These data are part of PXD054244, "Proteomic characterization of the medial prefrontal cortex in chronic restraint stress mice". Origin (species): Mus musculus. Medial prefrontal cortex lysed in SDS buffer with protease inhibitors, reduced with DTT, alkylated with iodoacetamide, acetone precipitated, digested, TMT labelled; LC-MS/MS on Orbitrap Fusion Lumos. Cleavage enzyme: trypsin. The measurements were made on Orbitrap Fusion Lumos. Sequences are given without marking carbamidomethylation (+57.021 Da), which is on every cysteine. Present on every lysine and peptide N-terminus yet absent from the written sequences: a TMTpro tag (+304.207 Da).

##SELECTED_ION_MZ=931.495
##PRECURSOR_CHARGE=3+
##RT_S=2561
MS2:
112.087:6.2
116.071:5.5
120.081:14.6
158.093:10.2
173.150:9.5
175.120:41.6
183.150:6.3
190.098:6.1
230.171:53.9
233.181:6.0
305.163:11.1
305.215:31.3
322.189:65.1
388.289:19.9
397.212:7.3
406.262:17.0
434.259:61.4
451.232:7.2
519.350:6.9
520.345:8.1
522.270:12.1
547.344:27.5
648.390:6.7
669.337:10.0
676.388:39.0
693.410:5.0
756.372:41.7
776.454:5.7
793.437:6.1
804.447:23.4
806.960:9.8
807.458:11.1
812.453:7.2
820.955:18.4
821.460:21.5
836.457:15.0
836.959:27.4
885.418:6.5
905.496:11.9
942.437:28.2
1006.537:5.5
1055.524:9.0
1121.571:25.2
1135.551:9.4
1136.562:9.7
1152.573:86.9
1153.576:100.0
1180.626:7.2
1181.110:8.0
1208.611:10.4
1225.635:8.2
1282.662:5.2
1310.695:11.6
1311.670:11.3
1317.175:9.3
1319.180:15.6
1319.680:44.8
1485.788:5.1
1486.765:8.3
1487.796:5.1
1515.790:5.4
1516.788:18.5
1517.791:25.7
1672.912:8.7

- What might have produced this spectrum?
  ELEQTTDSKPLGESFAEFR
Estimated probability: 99%
Alternative assignments: none

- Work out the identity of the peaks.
  175.120 -> y1 | 322.189 -> y2 | 451.232 -> y3 | 522.270 -> y4 | 669.337 -> y5 | 756.372 -> y6 | 885.418 -> y7 | 942.437 -> y8 | 1055.524 -> y9 | 1152.573 -> y10 | 836.457 -> y12++ | 434.259 -> b1 | 547.344 -> b2 | 676.388 -> b3 | 804.447 -> b4 | 905.496 -> b5 | 1006.537 -> b6 | 1121.571 -> b7 | 1208.611 -> b8 | 820.955 -> b9++ | 158.093 -> y1-NH3 | 305.163 -> y2-NH3 | 1135.551 -> y10-NH3 | 406.262 -> a1 | 519.350 -> a2 | 648.390 -> a3 | 776.454 -> a4 | 397.212 -> PLGE internal | 520.345 -> SK internal | 112.087 -> imm(R-NH3) | 120.081 -> imm(F) | 305.215 -> intact tag | 821.460 -> b9++ isotope | 836.959 -> y12++ isotope | 1136.562 -> y10-NH3 isotope | 1153.576 -> y10 isotope